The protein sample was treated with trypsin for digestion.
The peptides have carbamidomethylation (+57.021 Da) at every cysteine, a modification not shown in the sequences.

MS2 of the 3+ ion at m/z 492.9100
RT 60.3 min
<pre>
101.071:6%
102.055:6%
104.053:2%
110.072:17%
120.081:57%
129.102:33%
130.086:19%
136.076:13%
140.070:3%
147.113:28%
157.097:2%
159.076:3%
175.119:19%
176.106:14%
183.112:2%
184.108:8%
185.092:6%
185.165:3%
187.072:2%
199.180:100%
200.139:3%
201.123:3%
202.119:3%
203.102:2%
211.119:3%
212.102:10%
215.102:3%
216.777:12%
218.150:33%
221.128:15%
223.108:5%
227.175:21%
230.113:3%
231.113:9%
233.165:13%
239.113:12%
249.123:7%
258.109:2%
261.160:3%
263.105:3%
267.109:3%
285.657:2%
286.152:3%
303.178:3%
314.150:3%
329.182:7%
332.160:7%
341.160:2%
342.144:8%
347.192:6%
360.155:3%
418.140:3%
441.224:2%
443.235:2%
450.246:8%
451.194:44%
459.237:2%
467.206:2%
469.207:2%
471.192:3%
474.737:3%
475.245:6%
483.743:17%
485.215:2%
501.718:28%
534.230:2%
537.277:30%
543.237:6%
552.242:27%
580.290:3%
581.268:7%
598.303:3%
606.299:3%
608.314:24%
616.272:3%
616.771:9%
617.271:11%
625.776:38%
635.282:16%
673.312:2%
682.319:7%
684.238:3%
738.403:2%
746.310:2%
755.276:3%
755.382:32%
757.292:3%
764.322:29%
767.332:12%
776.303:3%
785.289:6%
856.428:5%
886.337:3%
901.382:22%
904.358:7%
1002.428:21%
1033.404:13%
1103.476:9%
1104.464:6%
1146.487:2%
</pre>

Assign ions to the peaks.
  147.11 y1+
  218.15 y2+
  347.19 y3+
  635.28 y5+
  764.32 y6+
  901.38 y7+
  451.19 y7++
  1002.43 y8+
  501.72 y8++
  1103.48 y9+
  552.24 y9++
  625.78 y10++
  682.32 y11++
  227.18 b2+
  129.10 y1-H2O+
  130.09 y1-NH3+
  200.14 y2-H2O+
  201.12 y2-NH3+
  329.18 y3-H2O+
  617.27 y5-H2O+
  746.31 y6-H2O+
  543.24 y9-H2O++
  616.77 y10-H2O++
  673.31 y11-H2O++
  199.18 a2+
  185.09 internal-TT-H2O
  203.10 internal-TT
  211.12 internal-TH-CO
  221.13 internal-FT-CO
  230.11 internal-QE-CO
  231.11 internal-FT-H2O
  233.17 internal-LF-CO
  239.11 internal-TH
  249.12 internal-FT
  258.11 internal-QE
  261.16 internal-LF
  267.11 internal-HE
  418.14 internal-ECQ
  101.07 immonium Q
  102.06 immonium E
  110.07 immonium H
  120.08 immonium F

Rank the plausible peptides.
#1 LLFTTHECQEAK 99%